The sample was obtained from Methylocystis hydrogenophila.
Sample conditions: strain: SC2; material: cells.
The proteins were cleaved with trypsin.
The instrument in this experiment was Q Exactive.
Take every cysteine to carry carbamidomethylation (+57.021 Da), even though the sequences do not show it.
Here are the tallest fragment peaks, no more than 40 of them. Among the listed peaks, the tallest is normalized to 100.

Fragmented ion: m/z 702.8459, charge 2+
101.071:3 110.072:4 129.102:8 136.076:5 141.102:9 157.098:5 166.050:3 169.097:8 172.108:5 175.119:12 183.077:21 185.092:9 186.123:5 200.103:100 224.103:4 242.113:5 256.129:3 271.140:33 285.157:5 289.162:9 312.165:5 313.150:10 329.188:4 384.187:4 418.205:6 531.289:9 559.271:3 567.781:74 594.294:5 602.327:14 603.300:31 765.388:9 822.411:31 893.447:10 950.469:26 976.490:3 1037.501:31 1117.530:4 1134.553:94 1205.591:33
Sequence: AQAPSGAGYALENR 99%
Chemical formula: C59H93N19O21; Precursor mass error: -1.5 ppm; Intensity explained: 94%; Precursor neutral mass: 1403.677 Da; Order not fixed by the main ion series: A1-Q2
Labelled peaks:
| m/z | ion |
|---|---|
| 175.119 | y1 |
| 289.162 | y2 |
| 418.205 | y3 |
| 531.289 | y4 |
| 602.327 | y5 |
| 765.388 | y6 |
| 822.411 | y7 |
| 893.447 | y8 |
| 950.469 | y9 |
| 1037.501 | y10 |
| 1134.553 | y11 |
| 567.781 | y11²⁺ |
| 1205.591 | y12 |
| 603.300 | y12²⁺ |
| 200.103 | b2 |
| 271.140 | b3 |
| 1117.530 | y11-NH3 |
| 559.271 | y11-NH3²⁺ |
| 594.294 | y12-H2O²⁺ |
| 183.077 | b2-NH3 |
| 172.108 | a2 |
| 141.102 | int. AP-CO |
| 157.098 | int. PS-CO |
| 169.097 | int. AP |
| 185.092 | int. PS |
| 224.103 | int. PSG-H2O |
| 242.113 | int. PSG |
| 256.129 | int. APS |
| 313.150 | int. APSG |
| 384.187 | int. QAPS |
| 101.071 | Q immonium |
| 136.076 | Y immonium |